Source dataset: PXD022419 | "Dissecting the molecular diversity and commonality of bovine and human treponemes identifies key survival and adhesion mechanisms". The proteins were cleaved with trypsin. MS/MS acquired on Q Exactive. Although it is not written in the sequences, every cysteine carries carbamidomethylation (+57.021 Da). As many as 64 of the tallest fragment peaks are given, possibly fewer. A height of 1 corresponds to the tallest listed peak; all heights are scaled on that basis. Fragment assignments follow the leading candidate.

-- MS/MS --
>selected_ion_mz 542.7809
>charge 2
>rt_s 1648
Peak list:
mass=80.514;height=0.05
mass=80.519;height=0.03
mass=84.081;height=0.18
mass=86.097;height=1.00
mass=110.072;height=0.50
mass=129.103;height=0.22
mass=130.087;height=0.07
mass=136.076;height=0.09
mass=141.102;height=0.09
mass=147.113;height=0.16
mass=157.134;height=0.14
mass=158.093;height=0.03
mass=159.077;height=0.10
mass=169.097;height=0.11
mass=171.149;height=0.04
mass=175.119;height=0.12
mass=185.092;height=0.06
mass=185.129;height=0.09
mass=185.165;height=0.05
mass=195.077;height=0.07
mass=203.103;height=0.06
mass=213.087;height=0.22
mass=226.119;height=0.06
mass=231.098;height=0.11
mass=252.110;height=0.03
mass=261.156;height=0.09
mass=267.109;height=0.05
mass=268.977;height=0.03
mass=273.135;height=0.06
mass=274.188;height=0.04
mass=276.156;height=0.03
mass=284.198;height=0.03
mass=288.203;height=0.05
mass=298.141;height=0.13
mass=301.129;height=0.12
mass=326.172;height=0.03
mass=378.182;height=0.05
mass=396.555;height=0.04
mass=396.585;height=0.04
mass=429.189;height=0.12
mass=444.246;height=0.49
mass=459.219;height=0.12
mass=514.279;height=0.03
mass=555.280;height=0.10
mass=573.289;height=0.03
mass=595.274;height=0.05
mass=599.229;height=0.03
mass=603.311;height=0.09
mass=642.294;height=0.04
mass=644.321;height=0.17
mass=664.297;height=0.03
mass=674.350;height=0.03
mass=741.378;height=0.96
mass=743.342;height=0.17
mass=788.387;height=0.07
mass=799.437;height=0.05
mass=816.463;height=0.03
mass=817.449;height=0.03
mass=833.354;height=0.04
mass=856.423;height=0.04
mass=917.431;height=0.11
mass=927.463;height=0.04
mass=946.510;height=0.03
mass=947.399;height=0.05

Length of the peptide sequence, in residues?
The peptide has 10 residues.

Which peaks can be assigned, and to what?
y1+ +K at 147.113 | y2+ +E at 276.156 | y4+ +PA at 444.246 | y5+ +E at 573.289 | y6+ +A at 644.321 | y7+ +P at 741.378 | b2+ +ET at 231.098 | y1-H2O+ at 129.103 | y1-NH3+ at 130.087 | y5-H2O+ at 555.280 | b2-H2O+ at 213.087 | b3-H2O+ at 326.172 | a2+ at 203.103 | int PA-CO at 141.102 | int PA at 169.097 | int PAE at 298.141 | int PAEPAE at 595.274 | Imm-K-NH3 at 84.081 | Imm-L/I at 86.097

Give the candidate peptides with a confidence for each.
ETIPAEPAEK
Confidence: high
Likely interfering peptide: LADDGTHENAGEELR (3+), giving y1+ at 175.119 | b2+ at 185.129 | y2+ at 288.203 | y5+ at 603.311 | y6+ at 674.350 | y7+ at 788.387 | y8+ at 917.431